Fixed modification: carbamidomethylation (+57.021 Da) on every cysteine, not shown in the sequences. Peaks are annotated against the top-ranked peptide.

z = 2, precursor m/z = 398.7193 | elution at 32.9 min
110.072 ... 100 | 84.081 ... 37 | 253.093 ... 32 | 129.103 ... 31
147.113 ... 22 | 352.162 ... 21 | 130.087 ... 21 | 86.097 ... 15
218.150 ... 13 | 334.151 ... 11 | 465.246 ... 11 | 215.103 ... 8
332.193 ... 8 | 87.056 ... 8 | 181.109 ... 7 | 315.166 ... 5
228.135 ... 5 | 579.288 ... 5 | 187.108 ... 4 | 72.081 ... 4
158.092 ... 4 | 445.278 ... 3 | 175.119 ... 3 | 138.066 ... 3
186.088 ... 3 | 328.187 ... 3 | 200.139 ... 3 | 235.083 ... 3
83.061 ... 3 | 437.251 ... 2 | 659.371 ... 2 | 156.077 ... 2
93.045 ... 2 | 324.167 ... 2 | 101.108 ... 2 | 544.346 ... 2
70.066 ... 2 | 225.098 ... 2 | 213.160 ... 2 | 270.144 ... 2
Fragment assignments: 147.113 y(1)+ +K; 218.150 y(2)+ +A; 332.193 y(3)+ +N; 445.278 y(4)+ +L; 544.346 y(5)+ +V; 659.371 y(6)+ +D; 253.093 b(2)+ +HD; 352.162 b(3)+ +V; 465.246 b(4)+ +L; 579.288 b(5)+ +N; 129.103 y(1)-H2O+; 130.087 y(1)-NH3+; 200.139 y(2)-H2O+; 315.166 y(3)-NH3+; 235.083 b(2)-H2O+; 334.151 b(3)-H2O+; 225.098 a(2)+; 324.167 a(3)+; 437.251 a(4)+; 158.092 int(NA-CO); 186.088 int(NA); 187.108 int(DV-CO); 213.160 int(VL); 215.103 int(DV); 228.135 int(LN); 328.187 int(DVL); 72.081 imm. V; 84.081 imm. K-NH3; 86.097 imm. L/I; 87.056 imm. N; 101.108 imm. K; 110.072 imm. H
Best hit: HDVLNAK
Match confidence: 99%
Modifications: none
Molecular formula: C34H57N11O11
Mass error: +0.2 ppm
Explained intensity: 94%
Cleavages seen: 6 of 6
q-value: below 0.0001
Taxon: Staphylococcus aureus
Stretches of unproven order: none

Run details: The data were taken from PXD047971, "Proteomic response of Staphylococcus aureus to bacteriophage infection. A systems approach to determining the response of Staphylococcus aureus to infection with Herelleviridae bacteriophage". Organism: Staphylococcus aureus. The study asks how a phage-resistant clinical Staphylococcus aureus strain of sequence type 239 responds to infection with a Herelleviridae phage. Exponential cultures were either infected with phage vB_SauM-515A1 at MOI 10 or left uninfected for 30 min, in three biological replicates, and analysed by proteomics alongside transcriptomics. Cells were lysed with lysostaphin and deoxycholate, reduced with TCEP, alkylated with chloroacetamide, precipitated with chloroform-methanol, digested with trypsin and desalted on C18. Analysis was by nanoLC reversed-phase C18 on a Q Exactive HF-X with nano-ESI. Protease used: trypsin.